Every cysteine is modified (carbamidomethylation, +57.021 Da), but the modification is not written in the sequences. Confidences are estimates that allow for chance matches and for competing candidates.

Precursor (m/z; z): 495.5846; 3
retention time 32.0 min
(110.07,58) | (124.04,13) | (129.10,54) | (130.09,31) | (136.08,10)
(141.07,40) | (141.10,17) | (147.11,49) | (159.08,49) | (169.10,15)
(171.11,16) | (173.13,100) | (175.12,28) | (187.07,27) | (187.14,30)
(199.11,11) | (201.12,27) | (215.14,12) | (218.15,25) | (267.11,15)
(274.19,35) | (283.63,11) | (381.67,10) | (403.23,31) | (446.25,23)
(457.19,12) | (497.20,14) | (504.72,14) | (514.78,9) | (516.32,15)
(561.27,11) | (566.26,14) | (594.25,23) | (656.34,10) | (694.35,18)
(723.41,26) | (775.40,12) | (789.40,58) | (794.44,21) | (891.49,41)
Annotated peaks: 147.11 is y1+ +K, 218.15 is y2+ +A, 723.41 is y6+, 794.44 is y7+ +A, 891.49 is y8+ +P, 446.25 is y8++, 514.78 is y9++ +H, 694.35 is y12++ +TEE, 199.11 is b2+ +PT, 594.25 is b5+ +EEH, 381.67 is b7++ +PA, 129.10 is y1-H2O+, 130.09 is y1-NH3+, 201.12 is y2-NH3+, 504.72 is b9-H2O++, 171.11 is a2+, 566.26 is a5+, 141.10 is internal PA-CO, 169.10 is internal PA, 267.11 is internal EH, 497.20 is internal TEEH, 561.27 is internal PAYTQ, 110.07 is Imm-H, 136.08 is Imm-Y
Call: PTEEHPAYTQIAK (almost certain, 99%)
Formula: C66H101N17O22; Matched intensity: 53%; Bond coverage: 8 of 12; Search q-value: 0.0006; Protein match: Secretory carrier-associated membrane protein 1 (SCAMP1, O15126); Taxon: Homo sapiens

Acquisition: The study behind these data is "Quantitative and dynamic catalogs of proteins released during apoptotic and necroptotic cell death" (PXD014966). Derived from Homo sapiens. Digestion was done with trypsin. Peptide fragmentation: HCD.